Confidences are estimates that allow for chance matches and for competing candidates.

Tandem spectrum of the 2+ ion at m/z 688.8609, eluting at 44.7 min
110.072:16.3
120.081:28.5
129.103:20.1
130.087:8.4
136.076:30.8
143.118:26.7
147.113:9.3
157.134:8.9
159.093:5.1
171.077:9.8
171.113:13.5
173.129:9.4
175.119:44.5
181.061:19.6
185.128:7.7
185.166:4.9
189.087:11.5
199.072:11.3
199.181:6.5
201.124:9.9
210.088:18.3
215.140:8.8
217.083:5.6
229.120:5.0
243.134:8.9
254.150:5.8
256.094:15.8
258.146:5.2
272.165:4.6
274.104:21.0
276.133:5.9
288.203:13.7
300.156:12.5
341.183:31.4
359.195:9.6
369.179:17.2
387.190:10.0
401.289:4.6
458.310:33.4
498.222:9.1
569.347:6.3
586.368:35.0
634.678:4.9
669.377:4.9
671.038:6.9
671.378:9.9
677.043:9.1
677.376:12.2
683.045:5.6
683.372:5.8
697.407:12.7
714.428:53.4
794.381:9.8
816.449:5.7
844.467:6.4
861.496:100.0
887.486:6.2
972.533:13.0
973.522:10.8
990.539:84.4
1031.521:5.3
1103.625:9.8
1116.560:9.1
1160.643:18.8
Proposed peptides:
- ESGLEFQQGLIR | 0.99
Formula: C60H97N17O20; Error: -1.7 ppm; Cleavages seen: 10 of 11; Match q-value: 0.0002; Residues the ladder does not order: E1-S2
Interpreted peaks: 861.496 (y7) | 990.539 (y8) | 714.428 (y6) | 175.119 (y1) | 586.368 (y5) | 458.310 (y4) | 120.081 (F immonium) | 143.118 (internal-GL-CO) | 274.104 (b3) | 1160.643 (y10) | 369.179 (b4-H2O) | 256.094 (b3-H2O) | 288.203 (y2) | 171.113 (internal-GL) | 972.533 (y8-H2O) | 697.407 (y6-NH3) | 300.156 (internal-GLE) | 189.087 (a2) | 199.072 (b2-H2O) | 387.190 (b4) | 1103.625 (y9) | 359.195 (a4) | 498.222 (b5-H2O) | 243.134 (internal-LE) | 215.140 (internal-LE-CO) | 844.467 (y7-NH3) | 569.347 (y5-NH3) | 276.133 (internal-FQ) | 217.083 (b2) | 258.146 (internal-SGL) | 401.289 (y3)

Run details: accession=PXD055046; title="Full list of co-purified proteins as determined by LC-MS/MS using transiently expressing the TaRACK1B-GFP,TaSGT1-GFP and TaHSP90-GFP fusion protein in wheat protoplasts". Sample: Triticum aestivum. Proteolytic enzyme: trypsin. Frag. method: HCD.